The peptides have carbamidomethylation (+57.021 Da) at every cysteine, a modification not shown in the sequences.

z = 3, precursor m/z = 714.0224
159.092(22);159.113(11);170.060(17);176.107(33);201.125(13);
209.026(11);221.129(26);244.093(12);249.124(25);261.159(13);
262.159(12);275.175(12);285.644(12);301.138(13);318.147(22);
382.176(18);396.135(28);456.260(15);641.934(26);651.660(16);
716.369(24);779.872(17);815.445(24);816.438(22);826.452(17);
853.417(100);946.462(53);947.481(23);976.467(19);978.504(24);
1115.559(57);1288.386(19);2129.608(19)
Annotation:
- y14++, 853.417
- y9+, 1115.559
- y16++, 946.462
- a2+, 221.129
- b2+, 249.124
- y8+, 978.504
- y6+, 716.369
- y7+, 815.445
- b3-H2O+, 318.147
- y13++, 779.872
- int NE, 244.093
Interpretation: FTSVFSNELHYVANELNR [fairly confident, 90%]
Chemical formula: C96H142N26O30
Precursor mass error: +3.2 ppm
Explained intensity: 50%
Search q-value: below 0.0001
Source protein: Family with sequence similarity 55, member C (Nxpe3, B9EKK6)
Organism: Mus musculus
Residues whose order the peaks leave open: F1-T2, S3-V4, S6-L9, A13-R18

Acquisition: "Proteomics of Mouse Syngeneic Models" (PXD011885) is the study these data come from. Origin (species): Mus musculus. Sample conditions: strain: A20; tumor type: B cell lymphoma; extract: membrane-enriched fraction. The peptides result from digestion with trypsin. Mass spectrometer Q Exactive, fragmentation HCD.